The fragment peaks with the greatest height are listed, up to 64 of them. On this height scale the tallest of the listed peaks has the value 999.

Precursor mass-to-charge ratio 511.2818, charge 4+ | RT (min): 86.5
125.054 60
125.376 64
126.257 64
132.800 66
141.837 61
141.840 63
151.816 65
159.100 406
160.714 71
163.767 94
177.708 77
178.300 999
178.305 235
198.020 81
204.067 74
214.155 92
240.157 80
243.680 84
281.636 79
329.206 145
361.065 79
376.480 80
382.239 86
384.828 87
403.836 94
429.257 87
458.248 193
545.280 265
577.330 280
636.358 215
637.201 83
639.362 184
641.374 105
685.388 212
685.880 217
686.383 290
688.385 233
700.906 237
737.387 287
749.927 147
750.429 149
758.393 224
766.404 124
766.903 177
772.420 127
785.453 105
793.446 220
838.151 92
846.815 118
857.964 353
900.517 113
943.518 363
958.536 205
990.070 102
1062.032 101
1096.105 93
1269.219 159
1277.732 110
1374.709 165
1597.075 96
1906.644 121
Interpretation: (pyro)-QELSKVSKELVEKSEAVR (prob. 90%)
Mods: cyclisation to pyroglutamate on the N-terminus
Calculated monoisotopic mass: 2041.1055 Da
Intensity explained: 31%
Bonds covered: 8 of 17
Source protein: Ribosome-binding protein 1 (RRBP1, Q9P2E9)
Location: 829-846
Order not shown by the fragments: Q1-V6, E9-E12, A16-V17
Peak annotations:
z1 159.100
z3 329.206
z4 458.248
z5 545.280
z11²⁺ 636.358
c6 685.388
c7 772.420
c8 900.517
c12²⁺ 685.880
c13²⁺ 749.927
c14²⁺ 793.446
c15²⁺ 857.964
c12²⁺ iso1 686.383
c13²⁺ iso1 750.429

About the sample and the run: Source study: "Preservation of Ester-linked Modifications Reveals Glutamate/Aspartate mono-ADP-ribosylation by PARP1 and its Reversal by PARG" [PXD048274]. The sample material stems from Homo sapiens. The sample: strain: U2OS; material: cells; genotype: HPF1 knockout; treatment: hydrogen peroxide; dose: 2 mM; time: 10 min; extract: nuclear soluble fraction, mono-ADP-ribose peptide enrichment. The peptides result from digestion with trypsin. Run on Orbitrap Fusion Lumos, fragmented with ETD.